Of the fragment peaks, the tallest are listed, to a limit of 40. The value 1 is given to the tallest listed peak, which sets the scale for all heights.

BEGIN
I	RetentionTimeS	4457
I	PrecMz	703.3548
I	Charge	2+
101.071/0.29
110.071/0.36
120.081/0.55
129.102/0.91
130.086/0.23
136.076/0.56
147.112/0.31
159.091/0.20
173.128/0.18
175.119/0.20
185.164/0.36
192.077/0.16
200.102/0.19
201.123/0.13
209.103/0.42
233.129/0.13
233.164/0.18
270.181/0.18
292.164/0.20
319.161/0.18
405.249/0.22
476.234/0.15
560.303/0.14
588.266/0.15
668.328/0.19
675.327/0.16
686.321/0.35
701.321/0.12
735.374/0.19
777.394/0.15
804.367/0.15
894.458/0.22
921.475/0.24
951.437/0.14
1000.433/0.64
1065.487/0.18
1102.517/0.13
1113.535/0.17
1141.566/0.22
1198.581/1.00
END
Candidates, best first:
1) LVQNFEDLQGDK (99%)
Modified residues: none | Calculated mass: 1404.6885 Da | Error: +4.6 ppm | Explained intensity: 35% | Bond coverage: 7 of 11 | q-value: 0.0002 | Neutral mass: 1404.695 Da
Fragment annotation: 129.102: y1-H2O; 120.081: immonium F; 185.164: a2; 147.112: y1; 101.071: immonium Q; 130.086: y1-NH3; 1065.487: y9; 319.161: y3; 675.327: y6; 588.266: y10-H2O 2+; 804.367: y7; 560.303: y5; 951.437: y8

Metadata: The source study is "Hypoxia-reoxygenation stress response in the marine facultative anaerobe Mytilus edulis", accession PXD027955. Species sampled: Mytilus edulis. The proteins had been digested by trypsin. For these measurements the instrument was Q Exactive.